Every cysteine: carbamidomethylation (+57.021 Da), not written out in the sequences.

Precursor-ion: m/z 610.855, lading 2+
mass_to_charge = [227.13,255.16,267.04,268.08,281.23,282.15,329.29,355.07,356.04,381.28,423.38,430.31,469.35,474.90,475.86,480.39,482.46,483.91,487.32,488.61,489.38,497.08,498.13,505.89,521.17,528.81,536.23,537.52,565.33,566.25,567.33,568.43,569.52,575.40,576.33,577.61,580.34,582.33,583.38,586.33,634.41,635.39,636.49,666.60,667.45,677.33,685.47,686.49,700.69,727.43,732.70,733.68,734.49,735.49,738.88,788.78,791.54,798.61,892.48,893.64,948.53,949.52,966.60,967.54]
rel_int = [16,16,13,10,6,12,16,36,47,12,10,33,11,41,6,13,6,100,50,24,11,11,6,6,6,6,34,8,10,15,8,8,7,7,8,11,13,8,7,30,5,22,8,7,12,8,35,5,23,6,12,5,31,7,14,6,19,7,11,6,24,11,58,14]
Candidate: [+26.0157]-EVPAIVVGTPGR (90%)
Theoretical neutral mass: 1219.6925 Da
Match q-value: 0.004
Organism: Trypanosoma cruzi
Labelled peaks:
329.29 y3
430.31 y4
487.32 y5
586.33 y6
685.47 y7
798.61 y8
966.60 y10
483.91 y10++
255.16 b2
423.38 b4
536.23 b5
635.39 b6
734.49 b7
791.54 b8
892.48 b9
667.45 y7-H2O
227.13 a2
636.49 b6 isotope
686.49 y7 isotope
735.49 b7 isotope
893.64 b9 isotope
967.54 y10 isotope

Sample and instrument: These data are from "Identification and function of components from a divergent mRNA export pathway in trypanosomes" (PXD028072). The sample was obtained from Trypanosoma cruzi Dm28c. Experimental condition: strain: Dm28c; treatment: pull-down bait TcSub2. Protease for the digest: trypsin. MS instrument: LTQ Orbitrap XL ETD. Expect fragment mass errors of up to 0.5 m/z.